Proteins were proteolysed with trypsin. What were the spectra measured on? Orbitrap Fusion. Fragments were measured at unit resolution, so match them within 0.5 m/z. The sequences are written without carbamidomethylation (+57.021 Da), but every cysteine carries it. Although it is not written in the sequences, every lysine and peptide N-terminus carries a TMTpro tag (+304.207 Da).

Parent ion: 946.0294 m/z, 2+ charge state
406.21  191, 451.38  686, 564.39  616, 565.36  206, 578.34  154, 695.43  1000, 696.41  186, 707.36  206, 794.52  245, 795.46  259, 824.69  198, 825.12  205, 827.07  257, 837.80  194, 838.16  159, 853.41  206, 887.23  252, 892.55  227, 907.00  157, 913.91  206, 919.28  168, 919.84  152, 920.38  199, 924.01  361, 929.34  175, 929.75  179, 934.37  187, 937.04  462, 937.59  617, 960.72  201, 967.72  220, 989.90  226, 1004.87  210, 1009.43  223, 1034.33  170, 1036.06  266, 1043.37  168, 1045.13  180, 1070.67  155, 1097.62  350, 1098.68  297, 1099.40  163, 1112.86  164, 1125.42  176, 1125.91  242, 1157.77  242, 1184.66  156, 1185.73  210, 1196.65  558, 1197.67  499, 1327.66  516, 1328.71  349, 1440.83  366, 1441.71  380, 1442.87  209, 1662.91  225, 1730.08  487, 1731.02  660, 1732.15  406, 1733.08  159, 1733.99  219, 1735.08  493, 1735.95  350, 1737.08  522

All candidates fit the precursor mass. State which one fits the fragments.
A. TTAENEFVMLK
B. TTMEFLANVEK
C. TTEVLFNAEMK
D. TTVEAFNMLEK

The answer is A, TTAENEFVMLK. b and y ion matches: 13 for A, 4 for B, 5 for C and 5 for D.

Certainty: very strong
Peak annotations:
b1 406.21
y1 451.38
y2 564.39
y2 isotope 565.36
b3 578.34
y3 695.43
y3 isotope 696.41
b4 707.36
y4 794.52
p-H2O^2+ 937.04
y6 1070.67
b7 1097.62
b7 isotope 1098.68
y7 1184.66
b8 1196.65
b8 isotope 1197.67
b9 1327.66
b9 isotope 1328.71
b10 1440.83
b10 isotope 1441.71